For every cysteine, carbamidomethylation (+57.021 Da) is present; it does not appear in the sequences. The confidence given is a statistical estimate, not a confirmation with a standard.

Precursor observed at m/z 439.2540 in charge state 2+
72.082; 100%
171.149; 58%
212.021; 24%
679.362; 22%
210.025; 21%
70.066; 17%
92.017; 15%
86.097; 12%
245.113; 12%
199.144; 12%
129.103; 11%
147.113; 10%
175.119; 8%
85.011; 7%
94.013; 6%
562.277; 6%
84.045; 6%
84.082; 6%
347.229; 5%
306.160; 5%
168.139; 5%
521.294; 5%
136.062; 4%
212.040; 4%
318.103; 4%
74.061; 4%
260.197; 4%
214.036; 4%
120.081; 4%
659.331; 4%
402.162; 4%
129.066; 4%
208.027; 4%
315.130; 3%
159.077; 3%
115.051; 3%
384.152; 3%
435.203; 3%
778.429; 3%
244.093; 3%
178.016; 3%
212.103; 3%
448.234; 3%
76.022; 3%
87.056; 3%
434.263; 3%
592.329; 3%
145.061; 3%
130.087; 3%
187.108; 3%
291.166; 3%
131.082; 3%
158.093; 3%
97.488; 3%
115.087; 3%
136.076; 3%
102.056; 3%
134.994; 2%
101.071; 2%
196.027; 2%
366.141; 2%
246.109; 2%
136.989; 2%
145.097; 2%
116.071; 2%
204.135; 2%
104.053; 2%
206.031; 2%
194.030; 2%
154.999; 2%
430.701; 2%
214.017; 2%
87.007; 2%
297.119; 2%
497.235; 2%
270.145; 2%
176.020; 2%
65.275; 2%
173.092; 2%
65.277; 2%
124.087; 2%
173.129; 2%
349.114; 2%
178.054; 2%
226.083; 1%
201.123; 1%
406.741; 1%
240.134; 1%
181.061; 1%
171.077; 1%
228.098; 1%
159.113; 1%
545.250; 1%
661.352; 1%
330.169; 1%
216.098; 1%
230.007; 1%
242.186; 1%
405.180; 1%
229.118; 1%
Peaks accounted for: Imm-V = 72.082, Imm-K-NH3 = 84.082, Imm-L/I = 86.097, y1-H2O = 129.103, y1-NH3 = 130.087, internal SA-CO = 131.082, y1 = 147.113, internal SA = 159.077, internal VS-CO = 159.113, a2 = 171.149, internal SL-CO = 173.129, internal VS = 187.108, b2 = 199.144, internal SL = 201.123, internal SAS-H2O = 228.098, y2-H2O = 242.186, internal SAS = 246.109, y2 = 260.197, y3 = 347.229, y4 = 434.263, y5 = 521.294, y6 = 592.329, y7-H2O = 661.352, y7 = 679.362, y8 = 778.429
Sequences that fit:
1. VVSASSSLK: 0.99
PTMs: none
Chemical formula: C37H68N10O14
Theoretical neutral mass: 876.4916 Da
Error: +2.0 ppm
Explained intensity: 49%
Cleavages seen: 8 of 8
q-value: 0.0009
Observed mass: 876.493 Da
Stretches of unproven order: none

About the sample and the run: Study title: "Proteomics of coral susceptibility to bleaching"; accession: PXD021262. Experimental condition: organism: Montipora capitata; material: coral tissue and skeletal matrix. Cleavage enzyme: trypsin. Acquisition: HCD on Q Exactive.